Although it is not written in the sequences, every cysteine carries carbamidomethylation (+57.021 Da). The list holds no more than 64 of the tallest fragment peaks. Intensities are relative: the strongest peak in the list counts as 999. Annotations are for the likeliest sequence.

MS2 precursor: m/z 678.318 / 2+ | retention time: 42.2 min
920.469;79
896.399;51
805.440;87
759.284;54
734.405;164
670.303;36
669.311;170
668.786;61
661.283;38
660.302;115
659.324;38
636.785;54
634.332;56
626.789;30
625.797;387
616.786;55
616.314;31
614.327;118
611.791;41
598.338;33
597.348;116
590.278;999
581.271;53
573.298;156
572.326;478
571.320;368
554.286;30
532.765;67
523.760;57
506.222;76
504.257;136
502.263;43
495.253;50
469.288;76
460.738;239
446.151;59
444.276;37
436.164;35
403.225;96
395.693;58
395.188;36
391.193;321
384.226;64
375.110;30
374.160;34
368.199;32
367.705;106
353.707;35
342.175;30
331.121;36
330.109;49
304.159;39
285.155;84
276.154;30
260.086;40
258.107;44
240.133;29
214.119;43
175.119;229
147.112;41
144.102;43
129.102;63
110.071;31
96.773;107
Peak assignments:
436.164 y(4)
759.284 y(7) +HAD
469.288 b(4)
597.348 b(5) +Q
734.405 b(6) +H
367.705 b(6)++
805.440 b(7) +A
403.225 b(7)++
920.469 b(8) +D
460.738 b(8)++
504.257 b(9)++ +S
625.797 b(11)++ +EN
331.121 y(3)-H2O
495.253 b(9)-H2O++
616.786 b(11)-H2O++
669.311 parent-H2O++
446.151 int(DSEN)
110.071 Imm-H
What it could be:
#1 RALQQHADSENS | 99%
Molecular formula: C53H86N20O22
Calculated mass: 1354.6226 Da
Bonds covered: 7 of 11
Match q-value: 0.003
Observed mass: 1354.621 Da
Peptide ends: one end was not made by the enzyme

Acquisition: Sample conditions: organism: Synechococcus; treatment: cyanophage infection. The digesting enzyme was trypsin. The measurements used Q Exactive as the mass spectrometer and HCD for fragmentation.